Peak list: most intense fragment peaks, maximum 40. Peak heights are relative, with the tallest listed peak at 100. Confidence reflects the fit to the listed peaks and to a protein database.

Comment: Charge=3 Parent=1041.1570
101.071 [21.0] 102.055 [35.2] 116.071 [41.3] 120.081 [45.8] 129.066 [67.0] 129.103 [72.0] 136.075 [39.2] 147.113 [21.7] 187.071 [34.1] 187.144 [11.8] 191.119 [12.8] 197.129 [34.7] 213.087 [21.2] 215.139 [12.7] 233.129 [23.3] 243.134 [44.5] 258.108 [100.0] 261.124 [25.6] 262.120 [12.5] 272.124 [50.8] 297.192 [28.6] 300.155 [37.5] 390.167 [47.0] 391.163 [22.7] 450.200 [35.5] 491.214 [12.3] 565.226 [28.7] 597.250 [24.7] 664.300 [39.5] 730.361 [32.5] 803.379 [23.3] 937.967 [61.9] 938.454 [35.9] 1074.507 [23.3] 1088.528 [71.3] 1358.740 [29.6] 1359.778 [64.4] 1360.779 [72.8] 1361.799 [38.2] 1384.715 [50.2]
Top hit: AGEIENFTGVNDPYETPAKPDLVVDC(cam)E(me)K
Assignment confidence: toss-up, 40%
Measured neutral mass: 3120.449 Da
Fragment assignments:
m/z 147.113: y1
m/z 450.200: y3
m/z 565.226: y4
m/z 664.300: y5
m/z 1088.528: y9
m/z 1384.715: y12
m/z 937.967: y16²⁺
m/z 129.066: b2
m/z 258.108: b3
m/z 129.103: y1-H2O
m/z 597.250: b6-NH3
m/z 101.071: a2
m/z 187.071: int(GE)
m/z 213.087: int(DP)
m/z 215.139: int(EI-CO)
m/z 233.129: int(PY-CO)
m/z 243.134: int(EI)
m/z 261.124: int(PY)
m/z 262.120: int(NF)
m/z 297.192: int(PAK)
m/z 300.155: int(GEI)
m/z 390.167: int(PYE)
m/z 391.163: int(ENF)
m/z 491.214: int(PYET)
m/z 102.055: E immonium
m/z 120.081: F immonium
m/z 136.075: Y immonium

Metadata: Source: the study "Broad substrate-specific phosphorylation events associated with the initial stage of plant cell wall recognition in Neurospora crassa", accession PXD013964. The sample derives from Neurospora crassa. Recorded for this sample: strain: FGSC 2489; genotype: wild type; medium: Vogel's salts, pre-grown on 2% sucrose; treatment: D-galacturonic acid + L-rhamnose; dose: 1 mM each; time: 2 minute. The digesting enzyme was trypsin. Acquired on Q Exactive.